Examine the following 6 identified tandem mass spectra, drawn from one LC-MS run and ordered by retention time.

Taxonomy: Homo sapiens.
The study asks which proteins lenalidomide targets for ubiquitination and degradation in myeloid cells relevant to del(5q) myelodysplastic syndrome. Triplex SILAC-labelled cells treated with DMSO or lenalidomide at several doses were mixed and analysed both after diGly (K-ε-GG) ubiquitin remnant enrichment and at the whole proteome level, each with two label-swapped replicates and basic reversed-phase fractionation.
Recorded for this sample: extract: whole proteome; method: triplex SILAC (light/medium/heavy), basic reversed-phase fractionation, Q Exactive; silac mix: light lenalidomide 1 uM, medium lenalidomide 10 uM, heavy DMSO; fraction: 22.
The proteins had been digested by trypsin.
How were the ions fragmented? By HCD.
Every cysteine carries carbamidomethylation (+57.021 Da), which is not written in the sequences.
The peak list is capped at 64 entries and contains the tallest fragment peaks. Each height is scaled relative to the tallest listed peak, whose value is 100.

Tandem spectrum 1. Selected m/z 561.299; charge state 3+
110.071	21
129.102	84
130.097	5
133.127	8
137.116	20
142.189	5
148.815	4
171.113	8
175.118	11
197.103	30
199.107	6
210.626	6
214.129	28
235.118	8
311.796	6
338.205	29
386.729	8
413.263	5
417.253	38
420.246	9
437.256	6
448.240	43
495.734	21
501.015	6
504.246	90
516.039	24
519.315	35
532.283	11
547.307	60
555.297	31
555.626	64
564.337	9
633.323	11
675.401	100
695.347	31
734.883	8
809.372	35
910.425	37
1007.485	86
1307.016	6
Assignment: GRPHVKPTNYDKNR - 99%
Matched peaks: b6 675.401, y8^2 504.246, y8 1007.485, precursor-NH3^3 555.626, b5 547.307, b4 448.240, y3 417.253, y7 910.425, a5 519.315, y5 695.347, precursor-H2O^3 555.297, b2-NH3 197.103, b6^2 338.205, b2 214.129, y8-NH3^2 495.734, immonium H 110.071, b11^2 633.323, y4 532.283, y1 175.118, a4 420.246, PT-CO internal 171.113, PH internal 235.118, b7^2 386.729, y12^2 734.883, b8^2 437.256, PT internal 199.107

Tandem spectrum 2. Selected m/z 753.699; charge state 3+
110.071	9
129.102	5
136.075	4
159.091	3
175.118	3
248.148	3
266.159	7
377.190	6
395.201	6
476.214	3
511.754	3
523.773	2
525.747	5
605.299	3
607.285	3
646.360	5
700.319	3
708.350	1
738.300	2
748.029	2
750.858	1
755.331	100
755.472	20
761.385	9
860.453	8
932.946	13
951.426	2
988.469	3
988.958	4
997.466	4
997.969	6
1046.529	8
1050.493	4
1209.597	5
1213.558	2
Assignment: HKEPGSGSGGGVYWVDSQQKR - 90%
Matched peaks: y18^2 932.946, y6 761.385, immonium H 110.071, y7 860.453, y8 1046.529, b2 266.159, b3 395.201, b3-H2O 377.190, y19^2 isotope 997.969, y9 1209.597, y5 646.360, b12^2 525.747, y19^2 997.466, y19-NH3^2 988.958, immonium Y 136.075, b12 1050.493, y1 175.118, b2-H2O 248.148, b11^2 476.214, y19-H2O^2 988.469, immonium W 159.091, b13^2 607.285, b14^2 700.319, y9^2 605.299, y8^2 523.773, b13 1213.558, precursor-NH3^3 748.029, b11 951.426

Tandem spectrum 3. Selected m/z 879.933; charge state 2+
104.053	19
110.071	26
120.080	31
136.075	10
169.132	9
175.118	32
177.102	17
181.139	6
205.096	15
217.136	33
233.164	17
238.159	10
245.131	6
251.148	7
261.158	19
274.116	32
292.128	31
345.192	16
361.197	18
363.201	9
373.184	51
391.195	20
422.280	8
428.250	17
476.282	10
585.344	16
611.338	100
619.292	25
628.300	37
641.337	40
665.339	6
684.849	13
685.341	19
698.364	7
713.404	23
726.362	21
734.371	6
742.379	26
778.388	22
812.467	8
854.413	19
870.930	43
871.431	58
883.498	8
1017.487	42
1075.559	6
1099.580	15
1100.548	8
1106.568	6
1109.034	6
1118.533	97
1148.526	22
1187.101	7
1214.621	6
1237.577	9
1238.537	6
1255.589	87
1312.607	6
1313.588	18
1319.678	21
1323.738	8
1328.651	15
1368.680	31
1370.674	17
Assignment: GFSVLHTYQDHLWR - 99%
Matched peaks: y4 611.338, y8 1118.533, y9 1255.589, precursor-NH3^2 871.431, b4-H2O 373.184, precursor-H2O^2 870.930, y7 1017.487, b6 641.337, y9^2 628.300, y1 175.118, b3-H2O 274.116, immonium F 120.080, y10 1368.680, b3 292.128, immonium H 110.071, b7 742.379, y9-H2O^2 619.292, b10 1148.526, y5 726.362, b4 391.195, y6 854.413, y2 361.197, a2 177.102, b2 205.096, y10^2 684.849, immonium Y 136.075, a4 363.201, y9-H2O 1237.577, LH internal 251.148, y11^2 734.371

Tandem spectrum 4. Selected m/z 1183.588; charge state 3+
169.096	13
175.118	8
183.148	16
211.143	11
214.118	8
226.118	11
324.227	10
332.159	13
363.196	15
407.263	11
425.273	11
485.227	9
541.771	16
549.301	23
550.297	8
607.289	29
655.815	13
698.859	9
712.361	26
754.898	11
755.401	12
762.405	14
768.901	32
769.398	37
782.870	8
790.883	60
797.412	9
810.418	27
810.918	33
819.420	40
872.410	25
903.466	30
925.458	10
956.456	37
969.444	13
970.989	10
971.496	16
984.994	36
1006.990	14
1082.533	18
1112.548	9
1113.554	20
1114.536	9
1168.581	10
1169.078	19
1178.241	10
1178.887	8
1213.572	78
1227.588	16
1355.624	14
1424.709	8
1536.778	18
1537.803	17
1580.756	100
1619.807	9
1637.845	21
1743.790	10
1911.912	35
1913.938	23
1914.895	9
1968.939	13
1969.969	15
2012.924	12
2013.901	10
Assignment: VNPSDRYHLMPIITPAYPQQNSTYNVSVSTR - 99%
Matched peaks: y14 1580.756, b10 1213.572, y14^2 790.883, b14^2 819.420, y17^2 956.456, b13^2 isotope 769.398, b17^2 984.994, y17 1911.912, b14-NH3^2 810.918, b13^2 768.901, b16^2 903.466, b10^2 607.289, b14-H2O^2 810.418, b12^2 712.361, y15^2 872.410, y5 549.301, b14 1637.845, y10 1113.554, y21^2 isotope 1169.078, b13 1536.778, b9 1082.533, b9^2 541.771, y11 1227.588, PI-CO internal 183.148, y3 363.196, y18^2 1006.990, y7 762.405, PAY internal 332.159, b11^2 655.815, PA internal 169.096, b8 969.444, y18 2012.924, PI internal 211.143, PIIT internal 425.273, PQ internal 226.118, PII internal 324.227, y8 925.458, y21^2 1168.581, y28^2 1619.807, b8^2 485.227, y29^3 1112.548, y1 175.118, b2 214.118

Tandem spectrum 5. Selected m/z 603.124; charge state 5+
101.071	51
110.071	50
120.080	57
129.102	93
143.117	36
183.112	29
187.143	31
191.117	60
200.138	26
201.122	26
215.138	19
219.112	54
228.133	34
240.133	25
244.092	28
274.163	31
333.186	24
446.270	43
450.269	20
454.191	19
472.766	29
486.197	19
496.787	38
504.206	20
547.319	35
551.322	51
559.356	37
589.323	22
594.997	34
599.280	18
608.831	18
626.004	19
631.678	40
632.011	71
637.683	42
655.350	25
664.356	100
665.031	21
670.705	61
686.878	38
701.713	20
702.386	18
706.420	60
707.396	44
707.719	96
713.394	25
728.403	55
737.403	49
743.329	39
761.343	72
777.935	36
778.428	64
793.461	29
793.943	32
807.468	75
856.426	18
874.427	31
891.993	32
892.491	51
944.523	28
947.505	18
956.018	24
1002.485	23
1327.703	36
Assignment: EKMDISGLQVQDIVKPNTAHTFIITGR - 99%
Matched peaks: y12^2 664.356, y7 807.468, b7 761.343, y18^3 670.705, y6 706.420, immonium F 120.080, y13^2 728.403, immonium Q 101.071, y16^2 isotope 892.491, immonium H 110.071, y4 446.270, y17^3 637.683, b7-H2O 743.329, y5 559.356, y14^2 777.935, y12 1327.703, y16^3 594.997, QV internal 228.133, y16^2 891.993, IT-CO internal 187.143, b8 874.427, IS-H2O internal 183.112, y8^2 472.766, y8 944.523, QD internal 244.092, IS internal 201.122, QV-CO internal 200.138, y19^3 713.394, y12-H2O^2 655.350, b2-H2O 240.133, y17^2 956.018, y3 333.186, b9 1002.485, b4 504.206, IT internal 215.138, b4-H2O 486.197, b5-H2O 599.280, b8-H2O 856.426, y17-NH3^2 947.505

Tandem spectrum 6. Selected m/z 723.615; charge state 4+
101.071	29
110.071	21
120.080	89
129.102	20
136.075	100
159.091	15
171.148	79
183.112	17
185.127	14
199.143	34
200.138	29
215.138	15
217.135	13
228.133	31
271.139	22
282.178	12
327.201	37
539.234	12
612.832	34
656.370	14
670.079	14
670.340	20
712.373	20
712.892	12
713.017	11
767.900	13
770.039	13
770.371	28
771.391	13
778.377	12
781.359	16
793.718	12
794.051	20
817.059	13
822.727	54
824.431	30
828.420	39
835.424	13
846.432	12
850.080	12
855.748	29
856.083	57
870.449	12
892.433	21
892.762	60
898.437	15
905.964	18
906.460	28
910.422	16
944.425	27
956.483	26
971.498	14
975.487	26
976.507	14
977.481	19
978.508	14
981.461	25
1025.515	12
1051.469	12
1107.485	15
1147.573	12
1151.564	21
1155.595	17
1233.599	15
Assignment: VVQVSAGDSHTAALTDDGRVFLWGSFR - 99%
Matched peaks: immonium F 120.080, a2 171.148, y24^3 isotope 856.083, y23^3 822.727, b24^3 828.420, b3 327.201, b2 199.143, y10^2 612.832, y24^3 855.748, immonium Q 101.071, y16^2 isotope 906.460, y21^3 isotope 770.371, y17^2 956.483, immonium H 110.071, y11^2 670.340, y22^3 isotope 794.051, y16^2 905.964, y23^2 1233.599, immonium W 159.091, y25^3 898.437, y21^3 770.039, y15^2 870.449, y22^3 793.718, y13^2 778.377